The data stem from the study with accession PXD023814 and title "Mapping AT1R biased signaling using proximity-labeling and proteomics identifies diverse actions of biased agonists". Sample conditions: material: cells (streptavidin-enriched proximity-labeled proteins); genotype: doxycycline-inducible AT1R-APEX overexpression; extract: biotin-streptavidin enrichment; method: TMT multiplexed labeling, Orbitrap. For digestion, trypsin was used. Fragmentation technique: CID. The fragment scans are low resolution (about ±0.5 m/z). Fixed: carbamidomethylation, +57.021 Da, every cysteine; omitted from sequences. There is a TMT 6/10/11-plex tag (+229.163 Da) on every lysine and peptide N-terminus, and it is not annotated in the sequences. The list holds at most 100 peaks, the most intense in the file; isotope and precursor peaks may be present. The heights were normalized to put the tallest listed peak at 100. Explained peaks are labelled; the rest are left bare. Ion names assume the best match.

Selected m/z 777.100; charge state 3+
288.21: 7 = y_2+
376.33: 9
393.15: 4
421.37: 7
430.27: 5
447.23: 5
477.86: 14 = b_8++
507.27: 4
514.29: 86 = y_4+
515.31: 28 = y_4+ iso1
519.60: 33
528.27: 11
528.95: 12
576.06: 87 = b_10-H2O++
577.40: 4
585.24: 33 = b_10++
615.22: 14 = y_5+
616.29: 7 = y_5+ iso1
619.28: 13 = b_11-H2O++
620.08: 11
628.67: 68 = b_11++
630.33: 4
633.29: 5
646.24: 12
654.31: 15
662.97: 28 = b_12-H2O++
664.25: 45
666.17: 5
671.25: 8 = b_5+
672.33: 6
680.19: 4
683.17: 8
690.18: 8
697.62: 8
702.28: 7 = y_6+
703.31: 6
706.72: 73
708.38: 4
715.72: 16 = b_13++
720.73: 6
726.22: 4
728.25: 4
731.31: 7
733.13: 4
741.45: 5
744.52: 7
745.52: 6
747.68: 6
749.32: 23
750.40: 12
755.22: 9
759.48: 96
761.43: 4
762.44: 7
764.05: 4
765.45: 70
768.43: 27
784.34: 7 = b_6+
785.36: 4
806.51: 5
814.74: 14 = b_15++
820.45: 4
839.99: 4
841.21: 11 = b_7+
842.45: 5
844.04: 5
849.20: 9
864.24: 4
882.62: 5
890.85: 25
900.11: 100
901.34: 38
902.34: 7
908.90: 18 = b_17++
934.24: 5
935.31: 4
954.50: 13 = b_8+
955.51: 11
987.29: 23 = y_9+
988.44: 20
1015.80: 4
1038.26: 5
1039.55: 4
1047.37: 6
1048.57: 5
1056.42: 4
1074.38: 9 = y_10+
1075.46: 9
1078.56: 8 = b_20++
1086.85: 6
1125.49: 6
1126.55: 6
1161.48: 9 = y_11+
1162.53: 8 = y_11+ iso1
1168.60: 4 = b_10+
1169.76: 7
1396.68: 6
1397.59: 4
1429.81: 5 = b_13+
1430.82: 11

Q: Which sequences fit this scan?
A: TAPTALGITLSSSPTSTPELR (99%)

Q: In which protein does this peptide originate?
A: Multiple PDZ domain protein (MPDZ, O75970), residues 342 to 362.